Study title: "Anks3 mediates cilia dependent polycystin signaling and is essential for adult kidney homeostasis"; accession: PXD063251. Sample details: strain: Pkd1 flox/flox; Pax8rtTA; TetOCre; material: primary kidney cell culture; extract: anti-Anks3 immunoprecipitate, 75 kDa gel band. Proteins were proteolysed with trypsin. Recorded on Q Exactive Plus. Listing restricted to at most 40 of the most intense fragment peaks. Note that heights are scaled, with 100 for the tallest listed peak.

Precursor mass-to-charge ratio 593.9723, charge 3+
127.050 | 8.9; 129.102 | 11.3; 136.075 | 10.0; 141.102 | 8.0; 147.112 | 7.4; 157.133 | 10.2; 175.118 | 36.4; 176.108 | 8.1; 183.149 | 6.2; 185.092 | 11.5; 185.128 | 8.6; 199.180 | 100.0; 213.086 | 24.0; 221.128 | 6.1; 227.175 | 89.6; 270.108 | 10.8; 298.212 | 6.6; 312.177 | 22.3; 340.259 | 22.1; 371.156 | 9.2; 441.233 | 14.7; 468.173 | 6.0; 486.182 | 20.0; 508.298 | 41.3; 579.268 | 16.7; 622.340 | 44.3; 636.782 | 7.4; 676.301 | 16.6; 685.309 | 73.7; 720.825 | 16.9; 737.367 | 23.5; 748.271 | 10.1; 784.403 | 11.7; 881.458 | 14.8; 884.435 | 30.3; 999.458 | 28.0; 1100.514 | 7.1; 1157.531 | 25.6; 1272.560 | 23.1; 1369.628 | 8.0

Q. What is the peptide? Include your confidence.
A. LLLAPDGTDFDNPVHR (99%)

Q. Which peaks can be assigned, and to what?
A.
157.133,internal-LA-28
175.118,y1
185.092,internal-PD-28
185.128,internal-LA
199.180,a2
213.086,internal-PD
227.175,b2
270.108,internal-PDG
298.212,internal-LLA
312.177,y2
340.259,b3
371.156,internal-PDGT
486.182,internal-PDGTD
508.298,y4
579.268,y10^2
622.340,y5
636.782,y11^2
676.301,y12-18^2
685.309,y12^2
720.825,y13^2
737.367,y6
884.435,y7
999.458,y8
1100.514,y9
1157.531,y10
1272.560,y11

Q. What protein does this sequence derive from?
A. Myosin phosphatase Rho-interacting protein (Mprip, P97434), residues 50 to 65.

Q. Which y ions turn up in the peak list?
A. y1, y2, y4, y5, y6, y7, y8, y9, y10, y11, y12 and y13.

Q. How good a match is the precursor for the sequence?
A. A theoretical m/z of 593.9723 puts the error at 0.0 ppm.